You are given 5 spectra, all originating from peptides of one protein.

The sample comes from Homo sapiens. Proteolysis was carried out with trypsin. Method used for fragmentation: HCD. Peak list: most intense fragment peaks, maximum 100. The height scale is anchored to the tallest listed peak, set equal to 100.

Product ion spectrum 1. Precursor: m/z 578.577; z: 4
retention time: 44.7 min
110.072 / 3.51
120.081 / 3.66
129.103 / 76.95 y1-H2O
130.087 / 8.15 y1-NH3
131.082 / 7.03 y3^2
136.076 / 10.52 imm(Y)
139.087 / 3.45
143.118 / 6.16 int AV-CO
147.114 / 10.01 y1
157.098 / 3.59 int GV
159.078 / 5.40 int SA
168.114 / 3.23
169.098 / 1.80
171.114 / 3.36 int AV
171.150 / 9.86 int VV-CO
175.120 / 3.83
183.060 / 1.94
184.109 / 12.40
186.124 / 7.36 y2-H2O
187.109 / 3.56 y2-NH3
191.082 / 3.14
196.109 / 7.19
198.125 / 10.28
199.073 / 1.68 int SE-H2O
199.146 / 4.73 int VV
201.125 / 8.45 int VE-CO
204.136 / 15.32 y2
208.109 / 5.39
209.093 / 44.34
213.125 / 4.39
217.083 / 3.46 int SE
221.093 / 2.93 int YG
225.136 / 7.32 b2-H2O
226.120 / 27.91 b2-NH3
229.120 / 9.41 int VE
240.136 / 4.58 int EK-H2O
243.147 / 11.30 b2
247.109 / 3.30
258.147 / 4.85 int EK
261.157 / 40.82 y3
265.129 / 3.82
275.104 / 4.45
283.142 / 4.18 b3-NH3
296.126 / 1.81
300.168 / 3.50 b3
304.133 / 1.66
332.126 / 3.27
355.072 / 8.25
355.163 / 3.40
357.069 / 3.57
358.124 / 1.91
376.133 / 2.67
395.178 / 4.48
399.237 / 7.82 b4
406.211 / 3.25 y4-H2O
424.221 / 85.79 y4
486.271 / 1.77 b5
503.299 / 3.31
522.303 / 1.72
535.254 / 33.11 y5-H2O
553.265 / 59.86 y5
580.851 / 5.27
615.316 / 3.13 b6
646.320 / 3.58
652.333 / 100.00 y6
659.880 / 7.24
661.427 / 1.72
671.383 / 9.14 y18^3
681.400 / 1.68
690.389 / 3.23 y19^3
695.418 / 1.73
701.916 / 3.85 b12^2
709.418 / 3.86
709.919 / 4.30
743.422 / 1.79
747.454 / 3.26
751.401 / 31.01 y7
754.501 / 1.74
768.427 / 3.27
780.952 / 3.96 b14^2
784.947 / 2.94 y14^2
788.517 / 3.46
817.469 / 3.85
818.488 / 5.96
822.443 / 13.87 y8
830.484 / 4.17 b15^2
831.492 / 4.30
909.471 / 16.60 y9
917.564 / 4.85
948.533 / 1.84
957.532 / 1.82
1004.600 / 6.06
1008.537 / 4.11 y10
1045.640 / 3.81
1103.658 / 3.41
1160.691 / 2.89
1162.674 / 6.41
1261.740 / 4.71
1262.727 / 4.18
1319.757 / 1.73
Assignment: NKGVSEKYRKLVSAVVEYGGK - 99%

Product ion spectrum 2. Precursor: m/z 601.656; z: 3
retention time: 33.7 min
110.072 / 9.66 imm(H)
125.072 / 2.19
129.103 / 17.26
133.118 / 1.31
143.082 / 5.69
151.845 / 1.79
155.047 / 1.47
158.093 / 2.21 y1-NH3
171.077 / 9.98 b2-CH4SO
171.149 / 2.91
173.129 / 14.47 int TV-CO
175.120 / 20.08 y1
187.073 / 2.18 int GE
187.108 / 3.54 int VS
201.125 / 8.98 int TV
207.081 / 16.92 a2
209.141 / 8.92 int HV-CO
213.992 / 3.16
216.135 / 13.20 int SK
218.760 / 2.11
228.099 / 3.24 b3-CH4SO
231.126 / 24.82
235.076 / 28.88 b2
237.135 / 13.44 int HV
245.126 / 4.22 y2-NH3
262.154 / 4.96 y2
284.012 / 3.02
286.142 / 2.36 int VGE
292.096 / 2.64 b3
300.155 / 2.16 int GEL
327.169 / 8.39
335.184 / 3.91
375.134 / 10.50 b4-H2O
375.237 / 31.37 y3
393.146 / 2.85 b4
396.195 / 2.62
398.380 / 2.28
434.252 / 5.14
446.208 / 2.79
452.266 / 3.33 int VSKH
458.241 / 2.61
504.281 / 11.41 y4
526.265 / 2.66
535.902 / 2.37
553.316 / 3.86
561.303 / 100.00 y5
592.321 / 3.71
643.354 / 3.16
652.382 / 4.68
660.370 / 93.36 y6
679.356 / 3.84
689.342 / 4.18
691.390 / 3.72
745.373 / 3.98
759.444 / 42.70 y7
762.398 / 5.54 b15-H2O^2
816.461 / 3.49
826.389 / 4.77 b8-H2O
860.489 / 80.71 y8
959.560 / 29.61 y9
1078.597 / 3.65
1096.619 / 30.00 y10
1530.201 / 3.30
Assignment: M[Oxidation]SGTVSKHVTVVGELSR - 99%

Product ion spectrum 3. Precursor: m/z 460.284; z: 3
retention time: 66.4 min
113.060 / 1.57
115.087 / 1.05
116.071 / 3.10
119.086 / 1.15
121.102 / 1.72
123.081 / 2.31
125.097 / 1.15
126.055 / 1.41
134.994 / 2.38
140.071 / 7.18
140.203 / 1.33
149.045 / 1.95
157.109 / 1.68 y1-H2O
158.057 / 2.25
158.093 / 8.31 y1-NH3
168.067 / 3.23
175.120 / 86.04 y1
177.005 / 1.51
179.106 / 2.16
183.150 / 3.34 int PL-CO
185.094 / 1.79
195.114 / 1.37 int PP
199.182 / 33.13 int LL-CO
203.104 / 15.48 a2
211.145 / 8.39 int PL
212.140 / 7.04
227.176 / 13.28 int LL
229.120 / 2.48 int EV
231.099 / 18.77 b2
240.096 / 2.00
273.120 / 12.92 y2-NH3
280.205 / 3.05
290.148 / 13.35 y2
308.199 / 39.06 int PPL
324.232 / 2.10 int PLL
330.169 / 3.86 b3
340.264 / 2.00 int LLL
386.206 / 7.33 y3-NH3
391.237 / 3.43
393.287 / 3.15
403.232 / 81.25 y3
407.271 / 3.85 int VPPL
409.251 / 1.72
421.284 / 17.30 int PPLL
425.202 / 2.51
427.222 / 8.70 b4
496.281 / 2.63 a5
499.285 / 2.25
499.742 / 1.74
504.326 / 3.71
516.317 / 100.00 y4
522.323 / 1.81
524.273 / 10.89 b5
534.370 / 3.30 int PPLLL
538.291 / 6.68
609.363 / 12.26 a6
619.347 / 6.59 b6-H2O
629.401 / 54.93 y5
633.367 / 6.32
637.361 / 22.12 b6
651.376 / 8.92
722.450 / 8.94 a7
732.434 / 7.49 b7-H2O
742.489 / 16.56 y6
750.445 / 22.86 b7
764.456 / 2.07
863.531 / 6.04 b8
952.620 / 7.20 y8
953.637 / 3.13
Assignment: TEVPPLLLILDR - 99%

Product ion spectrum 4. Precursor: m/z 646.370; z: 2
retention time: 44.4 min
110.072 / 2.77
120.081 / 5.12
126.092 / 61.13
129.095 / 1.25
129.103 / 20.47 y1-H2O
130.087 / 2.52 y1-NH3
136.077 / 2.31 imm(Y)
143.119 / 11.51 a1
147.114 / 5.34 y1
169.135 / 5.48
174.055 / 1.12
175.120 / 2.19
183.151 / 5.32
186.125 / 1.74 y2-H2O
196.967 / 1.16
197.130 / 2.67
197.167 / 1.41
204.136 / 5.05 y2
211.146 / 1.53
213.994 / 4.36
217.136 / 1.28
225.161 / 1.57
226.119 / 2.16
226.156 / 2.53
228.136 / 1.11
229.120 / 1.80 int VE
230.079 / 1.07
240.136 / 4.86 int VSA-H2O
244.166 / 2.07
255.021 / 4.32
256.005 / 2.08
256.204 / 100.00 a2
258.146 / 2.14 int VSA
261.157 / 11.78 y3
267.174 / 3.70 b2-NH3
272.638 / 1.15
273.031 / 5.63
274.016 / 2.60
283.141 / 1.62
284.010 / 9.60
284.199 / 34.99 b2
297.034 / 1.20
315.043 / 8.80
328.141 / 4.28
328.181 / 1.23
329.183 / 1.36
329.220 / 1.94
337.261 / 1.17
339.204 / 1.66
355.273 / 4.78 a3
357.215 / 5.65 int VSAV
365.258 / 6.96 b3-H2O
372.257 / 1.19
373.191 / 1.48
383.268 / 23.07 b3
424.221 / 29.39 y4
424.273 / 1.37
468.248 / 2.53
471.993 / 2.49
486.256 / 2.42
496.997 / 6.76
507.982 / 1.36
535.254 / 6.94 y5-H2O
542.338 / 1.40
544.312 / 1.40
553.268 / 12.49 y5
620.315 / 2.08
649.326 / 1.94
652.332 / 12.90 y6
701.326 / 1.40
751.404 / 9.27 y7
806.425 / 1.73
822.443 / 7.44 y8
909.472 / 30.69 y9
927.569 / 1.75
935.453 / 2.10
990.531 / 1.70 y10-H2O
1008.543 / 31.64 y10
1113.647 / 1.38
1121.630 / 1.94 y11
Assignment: [Acetyl]-KLVSAVVEYGGK - 95%

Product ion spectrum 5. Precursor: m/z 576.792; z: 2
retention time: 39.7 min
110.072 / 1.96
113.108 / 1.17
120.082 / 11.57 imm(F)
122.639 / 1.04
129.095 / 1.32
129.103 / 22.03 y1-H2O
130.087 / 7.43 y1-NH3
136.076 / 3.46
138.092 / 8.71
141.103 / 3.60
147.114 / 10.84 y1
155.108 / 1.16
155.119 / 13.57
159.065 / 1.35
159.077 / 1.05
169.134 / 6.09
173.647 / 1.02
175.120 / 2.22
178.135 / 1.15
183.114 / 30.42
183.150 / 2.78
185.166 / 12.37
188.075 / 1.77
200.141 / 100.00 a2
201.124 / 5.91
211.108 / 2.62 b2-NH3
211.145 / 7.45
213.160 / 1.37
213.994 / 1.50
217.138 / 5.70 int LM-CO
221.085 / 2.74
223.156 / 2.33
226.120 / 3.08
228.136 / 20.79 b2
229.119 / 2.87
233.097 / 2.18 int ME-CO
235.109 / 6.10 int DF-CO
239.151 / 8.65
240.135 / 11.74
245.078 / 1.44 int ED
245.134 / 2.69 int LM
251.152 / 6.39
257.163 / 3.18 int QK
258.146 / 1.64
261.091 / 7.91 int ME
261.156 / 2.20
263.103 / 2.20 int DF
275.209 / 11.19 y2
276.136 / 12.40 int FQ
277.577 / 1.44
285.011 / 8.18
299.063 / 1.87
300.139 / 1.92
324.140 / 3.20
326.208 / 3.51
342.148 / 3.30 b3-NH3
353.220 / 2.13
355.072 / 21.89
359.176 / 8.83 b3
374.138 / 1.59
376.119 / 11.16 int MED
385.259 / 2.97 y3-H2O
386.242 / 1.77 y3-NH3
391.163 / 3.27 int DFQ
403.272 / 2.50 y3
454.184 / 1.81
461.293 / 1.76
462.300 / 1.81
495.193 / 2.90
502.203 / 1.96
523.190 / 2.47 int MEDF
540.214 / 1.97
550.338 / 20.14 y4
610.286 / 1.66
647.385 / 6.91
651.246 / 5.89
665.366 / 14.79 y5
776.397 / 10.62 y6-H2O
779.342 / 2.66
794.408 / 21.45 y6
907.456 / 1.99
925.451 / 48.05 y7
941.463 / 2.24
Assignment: NLMEDFQKK - 99%

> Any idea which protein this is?
Vacuolar protein sorting-associated protein 45 (VPS45, Q9NRW7).

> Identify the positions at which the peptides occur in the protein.
TEVPPLLLILDR (207-218), NLMEDFQKK (289-297), MSGTVSKHVTVVGELSR (324-340), NKGVSEKYRKLVSAVVEYGGK (412-432), KLVSAVVEYGGK (421-432).

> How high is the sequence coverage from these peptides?
A total of 59 of 570 residues (10%).